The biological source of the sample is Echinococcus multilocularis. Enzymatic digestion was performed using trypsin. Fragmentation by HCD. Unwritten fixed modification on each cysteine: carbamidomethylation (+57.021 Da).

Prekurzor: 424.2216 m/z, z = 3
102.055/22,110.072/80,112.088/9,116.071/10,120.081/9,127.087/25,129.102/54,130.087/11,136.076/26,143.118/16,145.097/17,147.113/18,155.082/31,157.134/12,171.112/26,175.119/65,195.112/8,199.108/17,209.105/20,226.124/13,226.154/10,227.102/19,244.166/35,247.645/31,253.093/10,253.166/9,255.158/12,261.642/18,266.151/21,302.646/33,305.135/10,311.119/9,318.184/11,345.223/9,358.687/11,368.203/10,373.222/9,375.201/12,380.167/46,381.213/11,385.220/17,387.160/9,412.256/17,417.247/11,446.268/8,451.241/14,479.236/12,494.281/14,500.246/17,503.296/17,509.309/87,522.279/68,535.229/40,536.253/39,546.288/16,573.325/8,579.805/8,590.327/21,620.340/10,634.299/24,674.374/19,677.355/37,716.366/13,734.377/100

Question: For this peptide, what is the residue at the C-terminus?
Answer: Lysine, symbol K.

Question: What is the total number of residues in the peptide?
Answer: Its length is 13 residues.

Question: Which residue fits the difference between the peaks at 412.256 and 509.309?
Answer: Difference 97.053, in line with proline (P) (residue mass 97.053).

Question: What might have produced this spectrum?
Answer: HANGVGPEPPAPK, probability 0.99

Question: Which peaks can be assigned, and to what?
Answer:
102.06,E immonium
110.07,H immonium
129.10,y1-H2O
130.09,y1-NH3
147.11,y1
209.11,b2
226.15,y2-H2O
244.17,y2
255.16,y5++
266.15,internal PPA
305.14,b3-H2O
368.20,y7++
380.17,b4
412.26,y4
451.24,a5
479.24,b5
509.31,y5
536.25,b6
620.34,y6-H2O

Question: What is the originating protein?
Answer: Phosphoacetylglucosamine mutase (A0A068Y8R5), residues 595 to 607.

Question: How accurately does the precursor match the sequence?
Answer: The calculated m/z is 424.2228, so the error is -2.8 ppm.

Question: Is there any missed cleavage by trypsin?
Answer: Missed cleavages: none.